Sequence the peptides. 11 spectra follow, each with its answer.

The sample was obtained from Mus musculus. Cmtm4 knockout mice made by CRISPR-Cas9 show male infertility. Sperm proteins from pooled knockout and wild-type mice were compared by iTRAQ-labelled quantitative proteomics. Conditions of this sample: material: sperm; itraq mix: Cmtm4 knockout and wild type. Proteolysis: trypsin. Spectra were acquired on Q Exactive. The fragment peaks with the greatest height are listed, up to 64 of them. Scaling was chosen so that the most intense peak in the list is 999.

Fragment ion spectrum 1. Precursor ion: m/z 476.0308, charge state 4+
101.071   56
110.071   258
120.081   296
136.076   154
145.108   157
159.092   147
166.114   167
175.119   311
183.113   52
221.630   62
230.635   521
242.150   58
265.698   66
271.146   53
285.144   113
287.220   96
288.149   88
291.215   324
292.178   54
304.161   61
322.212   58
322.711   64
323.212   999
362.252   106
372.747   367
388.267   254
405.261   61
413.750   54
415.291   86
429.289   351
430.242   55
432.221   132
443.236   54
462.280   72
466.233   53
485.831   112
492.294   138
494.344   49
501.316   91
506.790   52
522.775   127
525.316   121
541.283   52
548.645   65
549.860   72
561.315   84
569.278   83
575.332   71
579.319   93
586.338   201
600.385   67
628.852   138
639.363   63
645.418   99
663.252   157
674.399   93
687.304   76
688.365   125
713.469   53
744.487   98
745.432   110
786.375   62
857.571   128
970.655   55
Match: [+144.1021]-LK[+144.1021]DVLLQVEDERR, 99%
Chemical formula: C77[13C]6H145N23[15N]2O25
Monoisotopic mass: 1900.0985 Da
Backbone bonds with an ion: 11 of 12
Matched peaks:
323.21	b(3)^2
230.64	y(3)^2
372.75	b(4)^2
429.29	b(5)^2
175.12	y(1)
166.11	y(2)^2
145.11	whole tag
628.85	y(10)^2
857.57	b(5)
522.78	y(8)^2
485.83	b(6)^2
645.42	b(3)
744.49	b(4)
579.32	y(9)^2
288.15	y(4)^2
687.30	y(5)-NH3
549.86	b(7)^2
600.39	int(K[+144.1021]DVL)
265.70	b(2)^2
548.65	y(12)^3
786.38	y(6)-NH3
221.63	y(3)-H2O^2
242.15	int(LQ)
101.07	imm Q
970.66	b(6)
443.24	y(3)-NH3
466.23	y(7)^2

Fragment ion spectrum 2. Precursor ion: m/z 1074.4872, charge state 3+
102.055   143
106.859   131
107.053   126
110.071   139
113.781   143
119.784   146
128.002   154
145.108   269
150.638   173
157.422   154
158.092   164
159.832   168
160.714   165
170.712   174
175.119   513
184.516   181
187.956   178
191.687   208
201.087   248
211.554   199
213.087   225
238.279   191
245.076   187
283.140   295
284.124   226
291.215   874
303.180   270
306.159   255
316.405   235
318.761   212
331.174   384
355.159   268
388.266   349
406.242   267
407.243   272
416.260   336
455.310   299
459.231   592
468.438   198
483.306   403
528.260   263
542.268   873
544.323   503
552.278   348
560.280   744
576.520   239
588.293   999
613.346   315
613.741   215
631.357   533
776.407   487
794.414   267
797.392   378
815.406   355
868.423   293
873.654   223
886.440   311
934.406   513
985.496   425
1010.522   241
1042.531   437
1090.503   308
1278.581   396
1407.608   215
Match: [+144.1021]-GEQTPGTAVGMASPDAAEESTGVC[+57.0215]WPGGAMR, 90%
Chemical formula: C130[13C]3H209N38[15N]O48S3
Monoisotopic mass: 3220.4345 Da
Backbone bonds with an ion: 14 of 30
Matched peaks:
588.29	y(6)
542.27	b(4)-H2O
560.28	b(4)
459.23	b(3)
934.41	y(8)
175.12	y(1)
1042.53	b(10)
985.50	b(9)
1278.58	y(12)
331.17	b(2)
797.39	b(7)-H2O
815.41	b(7)
886.44	b(8)
1090.50	y(10)
283.14	int(PGGA)
868.42	b(8)-H2O
303.18	a(2)
145.11	whole tag
355.16	int(PDAA)
306.16	y(2)
201.09	int(AE)
284.12	int(PDA)
213.09	int(PD)
1407.61	y(13)
158.09	y(1)-NH3
102.06	imm E

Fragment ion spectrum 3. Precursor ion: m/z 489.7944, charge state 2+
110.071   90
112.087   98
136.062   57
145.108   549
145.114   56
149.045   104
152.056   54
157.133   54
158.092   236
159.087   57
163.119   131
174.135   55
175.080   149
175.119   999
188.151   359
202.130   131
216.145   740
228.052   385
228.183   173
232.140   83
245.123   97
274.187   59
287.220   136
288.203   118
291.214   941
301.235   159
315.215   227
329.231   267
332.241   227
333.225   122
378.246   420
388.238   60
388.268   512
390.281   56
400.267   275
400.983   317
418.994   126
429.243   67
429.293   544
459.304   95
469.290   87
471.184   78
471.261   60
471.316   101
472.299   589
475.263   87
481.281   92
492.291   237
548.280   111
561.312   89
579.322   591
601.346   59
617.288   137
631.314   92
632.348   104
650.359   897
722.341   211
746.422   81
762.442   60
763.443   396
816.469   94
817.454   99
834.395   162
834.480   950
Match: [+144.1021]-AIASNSK[+144.1021], 99%
Chemical formula: C36[13C]6H75N11[15N]2O13
Monoisotopic mass: 977.5749 Da
Backbone bonds with an ion: 6 of 6
Matched peaks:
291.21	y(1)
650.36	y(5)
216.15	b(1)
579.32	y(4)
145.11	whole tag
378.25	y(2)
763.44	y(6)
188.15	a(1)
400.27	b(3)
329.23	b(2)
492.29	y(3)
301.24	a(2)
632.35	y(5)-H2O
481.28	parent-NH3^2
561.31	y(4)-H2O
475.26	y(3)-NH3
469.29	b(4)-H2O
746.42	y(6)-NH3
274.19	y(1)-NH3
601.35	b(5)

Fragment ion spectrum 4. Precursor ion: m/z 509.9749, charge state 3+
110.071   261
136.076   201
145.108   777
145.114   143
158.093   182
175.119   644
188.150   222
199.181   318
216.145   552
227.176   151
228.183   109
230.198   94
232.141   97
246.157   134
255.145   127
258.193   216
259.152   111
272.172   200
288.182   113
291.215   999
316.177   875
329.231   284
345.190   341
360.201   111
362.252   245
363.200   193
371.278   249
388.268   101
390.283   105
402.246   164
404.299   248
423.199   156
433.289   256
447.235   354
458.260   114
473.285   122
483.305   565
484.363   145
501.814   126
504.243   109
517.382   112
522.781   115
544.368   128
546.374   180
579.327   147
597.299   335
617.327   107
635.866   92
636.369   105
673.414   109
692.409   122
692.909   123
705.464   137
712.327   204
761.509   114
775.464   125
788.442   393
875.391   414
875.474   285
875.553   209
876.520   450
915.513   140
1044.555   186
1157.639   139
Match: [+144.1021]-LIIENQEK[+144.1021]PR, 99%
Chemical formula: C62[13C]6H118N18[15N]2O19
Monoisotopic mass: 1526.9024 Da
Backbone bonds with an ion: 8 of 9
Matched peaks:
145.11	whole tag
175.12	y(1)
371.28	b(2)
258.19	b(1)
272.17	y(2)
1044.56	y(7)
158.09	y(1)-NH3
579.33	y(8)^2
484.36	b(3)
915.51	y(6)
1157.64	y(8)
544.37	y(3)
255.15	y(2)-NH3
522.78	y(7)^2
458.26	y(6)^2
673.41	y(4)
636.37	y(9)^2 iso1
230.20	a(1)
635.87	y(9)^2

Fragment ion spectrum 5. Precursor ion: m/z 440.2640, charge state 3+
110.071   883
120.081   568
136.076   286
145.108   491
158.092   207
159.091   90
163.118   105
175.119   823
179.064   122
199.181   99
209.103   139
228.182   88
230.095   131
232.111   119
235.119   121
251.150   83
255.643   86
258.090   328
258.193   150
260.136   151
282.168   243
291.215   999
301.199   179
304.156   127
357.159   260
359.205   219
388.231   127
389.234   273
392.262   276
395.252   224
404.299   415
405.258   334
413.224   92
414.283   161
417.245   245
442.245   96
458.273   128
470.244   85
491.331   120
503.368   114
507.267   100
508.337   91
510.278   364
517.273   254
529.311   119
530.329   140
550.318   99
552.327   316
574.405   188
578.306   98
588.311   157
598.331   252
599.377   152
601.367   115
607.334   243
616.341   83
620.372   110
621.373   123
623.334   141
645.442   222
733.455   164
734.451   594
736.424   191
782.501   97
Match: [+144.1021]-MLPLLPPHTR, 98%
Chemical formula: C58[13C]3H103N16[15N]O13S
Monoisotopic mass: 1317.7713 Da
Backbone bonds with an ion: 6 of 9
Matched peaks:
110.07	imm H
175.12	y(1)
145.11	whole tag
510.28	y(4)
389.23	b(2)
607.33	y(5)
158.09	y(1)-NH3
599.38	b(4)
413.22	y(3)
255.64	y(4)^2

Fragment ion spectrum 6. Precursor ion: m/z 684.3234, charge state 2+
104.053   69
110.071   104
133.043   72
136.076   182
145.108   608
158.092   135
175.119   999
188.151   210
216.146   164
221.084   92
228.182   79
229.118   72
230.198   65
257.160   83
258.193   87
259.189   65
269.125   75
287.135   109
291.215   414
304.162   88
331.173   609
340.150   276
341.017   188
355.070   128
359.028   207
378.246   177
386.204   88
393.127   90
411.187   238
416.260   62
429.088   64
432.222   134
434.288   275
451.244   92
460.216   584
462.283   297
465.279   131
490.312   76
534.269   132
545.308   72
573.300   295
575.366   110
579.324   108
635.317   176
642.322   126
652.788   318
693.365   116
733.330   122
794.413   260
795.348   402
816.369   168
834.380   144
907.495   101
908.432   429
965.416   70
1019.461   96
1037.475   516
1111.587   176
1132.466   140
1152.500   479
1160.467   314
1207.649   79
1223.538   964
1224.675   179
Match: [+144.1021]-ADELC[+57.0215]TMVER, 99%
Chemical formula: C52[13C]3H94N15[15N]O20S2
Monoisotopic mass: 1366.6343 Da
Backbone bonds with an ion: 9 of 9
Matched peaks:
175.12	y(1)
331.17	b(2)
145.11	whole tag
460.22	b(3)
1037.48	y(8)
1152.50	y(9)
908.43	y(7)
795.35	y(6)
573.30	b(4)
188.15	a(1)
635.32	y(5)
816.37	b(6)-H2O
216.15	b(1)
834.38	b(6)
158.09	y(1)-NH3
432.22	a(3)
534.27	y(4)
733.33	b(5)
287.14	y(2)-NH3
1019.46	y(8)-H2O
393.13	int(C[+57.0215]TM)
386.20	y(3)-NH3
304.16	y(2)
545.31	a(4)
229.12	int(VE)
133.04	imm C(cam)
965.42	b(7)
104.05	imm M

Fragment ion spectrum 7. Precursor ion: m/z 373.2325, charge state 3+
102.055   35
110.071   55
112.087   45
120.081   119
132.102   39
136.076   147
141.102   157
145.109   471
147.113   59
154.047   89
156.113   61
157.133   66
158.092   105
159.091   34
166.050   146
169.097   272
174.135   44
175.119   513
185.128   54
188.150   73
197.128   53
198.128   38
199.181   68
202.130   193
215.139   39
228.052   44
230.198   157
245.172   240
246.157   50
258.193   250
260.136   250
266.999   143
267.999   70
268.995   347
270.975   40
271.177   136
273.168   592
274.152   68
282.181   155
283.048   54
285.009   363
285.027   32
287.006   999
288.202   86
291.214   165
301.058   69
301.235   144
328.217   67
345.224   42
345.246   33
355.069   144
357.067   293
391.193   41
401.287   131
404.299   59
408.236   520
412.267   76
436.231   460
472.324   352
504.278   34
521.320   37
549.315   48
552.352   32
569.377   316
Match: [+144.1021]-GAYIPALLR, 99%
Chemical formula: C50[13C]3H88N13[15N]O12
Monoisotopic mass: 1116.6777 Da
Backbone bonds with an ion: 8 of 8
Matched peaks:
273.17	b(2)
408.24	a(3)
175.12	y(1)
145.11	whole tag
436.23	b(3)
472.32	y(4)
569.38	y(5)
245.17	a(2)
202.13	b(1)
282.18	int(IPA)
136.08	imm Y
271.18	y(2)-NH3
401.29	y(3)
158.09	y(1)-NH3
288.20	y(2)
549.32	b(4)
112.09	imm R-NH3
174.14	a(1)
521.32	a(4)
552.35	y(5)-NH3

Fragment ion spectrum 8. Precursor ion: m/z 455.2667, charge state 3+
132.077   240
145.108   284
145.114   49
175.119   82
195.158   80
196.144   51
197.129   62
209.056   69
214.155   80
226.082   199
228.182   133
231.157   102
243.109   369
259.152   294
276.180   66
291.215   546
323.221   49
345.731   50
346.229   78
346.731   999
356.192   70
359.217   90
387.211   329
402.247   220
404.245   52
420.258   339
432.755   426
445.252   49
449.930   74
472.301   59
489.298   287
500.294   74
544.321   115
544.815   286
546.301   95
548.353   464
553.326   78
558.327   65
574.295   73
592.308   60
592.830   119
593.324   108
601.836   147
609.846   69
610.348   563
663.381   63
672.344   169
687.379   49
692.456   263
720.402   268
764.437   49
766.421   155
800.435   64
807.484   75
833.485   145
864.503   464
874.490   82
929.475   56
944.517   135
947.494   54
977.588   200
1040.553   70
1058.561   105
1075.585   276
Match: [+144.1021]-NQIGDK[+144.1021]EK[+144.1021], 99%
Chemical formula: C50[13C]9H102N15[15N]3O18
Monoisotopic mass: 1362.7832 Da
Backbone bonds with an ion: 7 of 7
Matched peaks:
346.73	y(3)^2
291.22	y(1)
864.50	y(5)
432.76	y(5)^2
420.26	y(2)
387.21	b(2)
259.15	b(1)
489.30	y(6)^2
544.82	y(7)-NH3^2
145.11	whole tag
692.46	y(3)
402.25	y(2)-H2O
977.59	y(6)
672.34	b(5)
544.32	y(7)-H2O^2
231.16	a(1)
359.22	a(2)
553.33	y(7)^2
807.48	y(4)
500.29	b(3)
574.30	int(GDK[+144.1021]E)
472.30	a(3)
404.25	y(4)^2
445.25	int(GDK[+144.1021])

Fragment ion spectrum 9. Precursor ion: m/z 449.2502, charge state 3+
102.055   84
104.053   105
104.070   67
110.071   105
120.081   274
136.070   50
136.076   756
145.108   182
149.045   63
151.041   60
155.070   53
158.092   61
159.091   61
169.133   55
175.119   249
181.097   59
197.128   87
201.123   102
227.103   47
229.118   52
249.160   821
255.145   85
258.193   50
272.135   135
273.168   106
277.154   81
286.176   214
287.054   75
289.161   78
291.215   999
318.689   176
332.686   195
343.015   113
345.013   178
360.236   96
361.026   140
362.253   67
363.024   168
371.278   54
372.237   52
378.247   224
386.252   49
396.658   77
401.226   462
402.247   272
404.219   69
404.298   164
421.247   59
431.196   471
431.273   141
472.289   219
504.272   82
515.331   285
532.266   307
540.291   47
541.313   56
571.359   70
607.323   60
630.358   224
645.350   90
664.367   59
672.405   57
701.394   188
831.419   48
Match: [+144.1021]-QQMLADILNR, 99%
Chemical formula: C54[13C]3H100N17[15N]O17S
Monoisotopic mass: 1344.7306 Da
Backbone bonds with an ion: 9 of 9
Matched peaks:
431.20	int(MLAD)
401.23	b(2)
532.27	b(3)
515.33	y(4)
402.25	y(3)
175.12	y(1)
630.36	y(5)
701.39	y(6)
145.11	whole tag
272.14	y(2)-NH3
273.17	b(1)
104.05	imm M
645.35	b(4)
504.27	a(3)
289.16	y(2)
158.09	y(1)-NH3
831.42	b(6)

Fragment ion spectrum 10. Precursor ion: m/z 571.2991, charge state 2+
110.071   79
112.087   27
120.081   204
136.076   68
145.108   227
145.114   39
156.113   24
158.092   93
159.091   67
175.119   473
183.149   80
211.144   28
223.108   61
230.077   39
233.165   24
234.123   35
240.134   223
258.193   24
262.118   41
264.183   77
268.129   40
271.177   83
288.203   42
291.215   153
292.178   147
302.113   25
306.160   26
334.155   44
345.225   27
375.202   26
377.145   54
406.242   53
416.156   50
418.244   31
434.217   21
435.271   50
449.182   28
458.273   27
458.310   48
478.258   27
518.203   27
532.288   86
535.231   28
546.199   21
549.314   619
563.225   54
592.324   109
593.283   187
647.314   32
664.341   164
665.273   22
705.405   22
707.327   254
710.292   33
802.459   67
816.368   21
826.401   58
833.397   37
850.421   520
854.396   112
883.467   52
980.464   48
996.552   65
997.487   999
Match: [+144.1021]-FWDNFLR, 99%
Chemical formula: C53[13C]3H76N13[15N]O12
Monoisotopic mass: 1140.5838 Da
Backbone bonds with an ion: 6 of 6
Matched peaks:
549.31	y(4)
850.42	y(6)
175.12	y(1)
707.33	b(4)
145.11	whole tag
120.08	imm F
593.28	b(3)
664.34	y(5)
292.18	b(1)
854.40	b(5)
158.09	y(1)-NH3
532.29	y(4)-NH3
271.18	y(2)-NH3
264.18	a(1)
159.09	imm W
826.40	a(5)
563.23	int(WDNF)
377.15	int(DNF)
416.16	int(WDN)
435.27	y(3)
288.20	y(2)
262.12	int(NF)
230.08	int(DN)
833.40	y(6)-NH3
234.12	int(NF-CO)
647.31	y(5)-NH3
418.24	y(3)-NH3
478.26	b(2)
112.09	imm R-NH3
375.20	int(NFL)
302.11	int(WD)

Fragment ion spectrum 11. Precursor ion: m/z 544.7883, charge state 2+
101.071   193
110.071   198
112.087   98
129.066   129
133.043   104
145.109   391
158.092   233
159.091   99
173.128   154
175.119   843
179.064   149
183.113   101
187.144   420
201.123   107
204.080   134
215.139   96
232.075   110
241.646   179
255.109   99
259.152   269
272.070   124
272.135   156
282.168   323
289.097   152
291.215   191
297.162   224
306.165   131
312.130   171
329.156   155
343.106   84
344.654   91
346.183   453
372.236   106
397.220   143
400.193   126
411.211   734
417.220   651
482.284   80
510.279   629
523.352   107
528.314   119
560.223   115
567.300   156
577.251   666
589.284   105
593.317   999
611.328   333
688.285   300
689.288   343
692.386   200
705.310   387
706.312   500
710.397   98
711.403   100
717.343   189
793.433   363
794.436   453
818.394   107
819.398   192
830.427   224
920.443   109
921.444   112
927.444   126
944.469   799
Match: [+144.1021]-NIQNNWR, 90%
Chemical formula: C44[13C]3H73N16[15N]O13
Monoisotopic mass: 1087.5645 Da
Backbone bonds with an ion: 4 of 6
Matched peaks:
175.12	y(1)
145.11	whole tag
259.15	b(1)
158.09	y(1)-NH3
830.43	y(6)
101.07	imm Q
717.34	y(5)
372.24	b(2)
589.28	y(4)
159.09	imm W
112.09	imm R-NH3
482.28	b(3)-H2O